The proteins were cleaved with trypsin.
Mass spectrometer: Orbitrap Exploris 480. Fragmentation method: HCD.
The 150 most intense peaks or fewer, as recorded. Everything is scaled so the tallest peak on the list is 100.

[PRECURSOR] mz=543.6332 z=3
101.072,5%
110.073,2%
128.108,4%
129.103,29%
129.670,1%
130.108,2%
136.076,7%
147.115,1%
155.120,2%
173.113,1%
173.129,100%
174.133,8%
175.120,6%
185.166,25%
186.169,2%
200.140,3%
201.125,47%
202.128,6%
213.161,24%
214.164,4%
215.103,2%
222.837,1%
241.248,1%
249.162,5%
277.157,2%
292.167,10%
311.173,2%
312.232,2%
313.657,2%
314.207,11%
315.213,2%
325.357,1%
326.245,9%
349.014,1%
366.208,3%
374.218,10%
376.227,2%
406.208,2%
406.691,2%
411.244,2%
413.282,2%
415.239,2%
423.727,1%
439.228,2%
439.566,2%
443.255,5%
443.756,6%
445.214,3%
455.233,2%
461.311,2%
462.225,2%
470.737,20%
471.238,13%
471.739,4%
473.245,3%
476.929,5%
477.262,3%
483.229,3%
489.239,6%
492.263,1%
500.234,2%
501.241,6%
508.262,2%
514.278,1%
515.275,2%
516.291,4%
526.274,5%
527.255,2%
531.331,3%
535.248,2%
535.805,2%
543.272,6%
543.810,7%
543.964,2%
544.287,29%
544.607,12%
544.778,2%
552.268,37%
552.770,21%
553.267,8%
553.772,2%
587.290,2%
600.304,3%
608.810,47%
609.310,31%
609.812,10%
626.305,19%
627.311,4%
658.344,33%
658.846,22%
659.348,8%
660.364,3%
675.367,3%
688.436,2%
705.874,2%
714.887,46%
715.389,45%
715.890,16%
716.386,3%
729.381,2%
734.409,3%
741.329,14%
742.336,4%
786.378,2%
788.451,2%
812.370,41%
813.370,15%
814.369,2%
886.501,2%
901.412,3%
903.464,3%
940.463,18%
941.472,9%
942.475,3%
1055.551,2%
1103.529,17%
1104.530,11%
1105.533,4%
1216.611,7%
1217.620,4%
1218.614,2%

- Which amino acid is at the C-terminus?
  The residue is arginine (R).

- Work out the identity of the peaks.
  y1 +R at 175.120, y3 +QA at 374.218, y4 +D at 489.239, y5 +H at 626.305, y5(2+) at 313.657, y6 +D at 741.329, y7 +A at 812.370, y7(2+) at 406.691, y8 +K at 940.463, y8(2+) at 470.737, y9 +Y at 1103.529, y9(2+) at 552.268, y10 +I at 1216.611, y10(2+) at 608.810, y11(2+) +V at 658.344, y12(2+) +L at 714.887, y12(3+) at 476.929, b2 +TV at 201.125, b3 +L at 314.207, b4 +V at 413.282, y8-NH3(2+) at 462.225, y10-NH3(2+) at 600.304, y12-H2O(2+) at 705.874, a2 at 173.129, int VL-CO at 185.166, int KA at 200.140, int VL at 213.161, int IY-CO at 249.162, int IY at 277.157, int YK at 292.167, int VLV at 312.232, int LVI at 326.245, int VIY at 376.227, imm(Q) at 101.072, imm(H) at 110.073, imm(Y) at 136.076, a2 M+1 at 174.133, int VL-CO M+1 at 186.169, b2 M+1 at 202.128, int VL M+1 at 214.164, b3 M+1 at 315.213, y8(2+) M+1 at 471.238, y8(2+) M+2 at 471.739, y12(3+) M+1 at 477.262, y9(2+) M+1 at 552.770, y9(2+) M+2 at 553.267, y9(2+) M+3 at 553.772, y10(2+) M+1 at 609.310, y10(2+) M+2 at 609.812, y5 M+1 at 627.311, y11(2+) M+1 at 658.846, y11(2+) M+2 at 659.348, y12(2+) M+1 at 715.389, y12(2+) M+2 at 715.890, y12(2+) M+3 at 716.386, y6 M+1 at 742.336, y7 M+1 at 813.370, y7 M+2 at 814.369, y8 M+1 at 941.472, y8 M+2 at 942.475, y9 M+1 at 1104.530, y9 M+2 at 1105.533, y10 M+1 at 1217.620, y10 M+2 at 1218.614

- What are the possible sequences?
  1) TVLVIYKADHDQAR (secure)